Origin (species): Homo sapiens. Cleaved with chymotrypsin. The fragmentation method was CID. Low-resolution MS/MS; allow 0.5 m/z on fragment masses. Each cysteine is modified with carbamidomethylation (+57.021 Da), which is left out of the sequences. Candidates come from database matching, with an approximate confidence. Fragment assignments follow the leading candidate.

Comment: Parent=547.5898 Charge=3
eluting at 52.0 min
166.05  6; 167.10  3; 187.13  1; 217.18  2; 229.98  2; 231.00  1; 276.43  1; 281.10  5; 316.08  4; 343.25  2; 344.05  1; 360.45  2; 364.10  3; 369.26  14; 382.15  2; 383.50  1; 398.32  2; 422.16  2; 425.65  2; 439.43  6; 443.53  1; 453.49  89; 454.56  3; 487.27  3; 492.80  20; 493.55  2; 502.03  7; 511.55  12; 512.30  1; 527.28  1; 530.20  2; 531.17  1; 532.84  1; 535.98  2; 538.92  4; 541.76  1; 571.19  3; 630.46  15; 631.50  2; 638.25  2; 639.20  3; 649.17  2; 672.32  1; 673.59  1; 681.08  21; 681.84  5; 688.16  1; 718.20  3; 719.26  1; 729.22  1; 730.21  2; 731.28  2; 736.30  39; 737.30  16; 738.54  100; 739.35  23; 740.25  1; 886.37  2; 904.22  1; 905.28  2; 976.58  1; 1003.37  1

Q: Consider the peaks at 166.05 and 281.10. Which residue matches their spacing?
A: The step is 115.05; aspartate (D) has residue mass 115.03 and matches it.

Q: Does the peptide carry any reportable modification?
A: No modification to report.

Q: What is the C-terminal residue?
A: It is phenylalanine (F).

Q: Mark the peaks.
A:
y1: 166.05
y2: 281.10
y3: 382.15
y5: 639.20
y6: 736.30
b6 2+: 369.26
b8 2+: 453.49
b11 2+: 630.46
b12 2+: 681.08
b13 2+: 738.54
y3-H2O: 364.10
y6-H2O: 718.20
y8-H2O: 886.37
b9-H2O 2+ or b13 3+: 492.80
y6-H2O 13C: 719.26

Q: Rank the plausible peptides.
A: VHHTYVPAPPCTDF, 0.99

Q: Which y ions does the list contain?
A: y1, y2, y3, y5 and y6.